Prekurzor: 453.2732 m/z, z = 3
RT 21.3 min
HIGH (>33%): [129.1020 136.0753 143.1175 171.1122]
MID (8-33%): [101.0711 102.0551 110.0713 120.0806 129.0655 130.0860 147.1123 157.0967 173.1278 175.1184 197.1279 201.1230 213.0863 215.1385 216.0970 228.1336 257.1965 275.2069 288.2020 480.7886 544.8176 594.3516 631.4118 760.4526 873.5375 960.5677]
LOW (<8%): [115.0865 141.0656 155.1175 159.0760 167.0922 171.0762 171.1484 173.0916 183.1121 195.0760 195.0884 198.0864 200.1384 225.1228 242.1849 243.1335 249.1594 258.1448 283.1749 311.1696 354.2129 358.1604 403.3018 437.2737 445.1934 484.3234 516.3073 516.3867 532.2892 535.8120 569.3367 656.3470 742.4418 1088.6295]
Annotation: y1 +K 147.1123; y2 +K 275.2069; y3 +K 403.3018; y4 +I 516.3867; y5 +D 631.4118; y6 +E 760.4526; y7 +L 873.5375; y7^2 437.2737; y8 +S 960.5677; y8^2 480.7886; y9^2 +A 516.3073; y10 +G 1088.6295; y10^2 544.8176; y11^2 +V 594.3516; b2 +AV 171.1122; y1-H2O 129.1020; y1-NH3 130.0860; y2-H2O 257.1965; y6-H2O 742.4418; y10-H2O^2 535.8120; a2 143.1175; a3 242.1849; int. GAS-H2O 198.0864; int. GAS 216.0970; int. VGA 228.1336; int. LED 358.1604; int. SLED 445.1934; immonium E 102.0551
Possible identities:
1) AVVGASLEDIKKK (firm)
PTMs: none
Molecular formula: C60H108N16O19
Theoretical neutral mass: 1356.7977 Da
Precursor error: +0.1 ppm
Intensity explained: 56%
Bond coverage: 11 of 12
Protein match: Large ribosomal subunit protein eL24-related N-terminal domain-containing protein (PHATRDRAFT_19152, B7FUP5)
Species: Phaeodactylum tricornutum
Precursor neutral mass: 1356.798 Da
Residues whose order the peaks leave open: A1-V2

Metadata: The specimen is from Phaeodactylum tricornutum. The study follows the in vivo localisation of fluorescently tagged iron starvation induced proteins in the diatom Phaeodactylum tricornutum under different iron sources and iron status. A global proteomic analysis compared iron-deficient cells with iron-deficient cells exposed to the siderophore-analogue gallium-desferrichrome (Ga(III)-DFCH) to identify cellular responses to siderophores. Sample details: material: cells. Digestion of the proteins employed trypsin. Spectrometer: Q Exactive Plus.